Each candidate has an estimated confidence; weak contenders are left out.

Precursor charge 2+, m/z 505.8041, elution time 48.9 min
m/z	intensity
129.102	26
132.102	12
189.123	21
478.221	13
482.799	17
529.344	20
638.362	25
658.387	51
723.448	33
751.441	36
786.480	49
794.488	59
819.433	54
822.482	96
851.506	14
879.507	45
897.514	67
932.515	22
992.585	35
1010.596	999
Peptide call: [Gln->pyro-Glu]-QLKERIAGL (prob. 0.99)
Calculated mass: 1009.5920 Da | Precursor mass error: +1.6 ppm | Cleavages seen: 7 of 8 | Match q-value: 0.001 | Source protein: Golgin subfamily B member 1 (GOLGB1, Q14789) | Position in protein: 1844-1852 | Species: Homo sapiens
Peak labels: 132.102 is y1; 189.123 is y2; 529.344 is y5; 658.387 is y6; 786.480 is y7; 638.362 is b5; 751.441 is b6; 822.482 is b7; 879.507 is b8; 723.448 is a6; 794.488 is a7; 851.506 is a8; 1010.596 is p

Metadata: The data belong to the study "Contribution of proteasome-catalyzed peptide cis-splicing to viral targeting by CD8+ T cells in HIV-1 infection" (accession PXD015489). The sample under study is from Homo sapiens. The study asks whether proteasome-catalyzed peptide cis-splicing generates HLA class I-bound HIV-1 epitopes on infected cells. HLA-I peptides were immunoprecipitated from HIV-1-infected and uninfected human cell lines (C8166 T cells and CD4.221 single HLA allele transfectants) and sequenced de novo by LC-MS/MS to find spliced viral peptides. The sample: strain: C8166; material: T cell line cells; treatment: HIV-1 IIIB infection; extract: HLA class I-bound peptides (W6/32 immunoprecipitation). The peptides were not produced by a protease digestion step. Acquired on Orbitrap Fusion Lumos.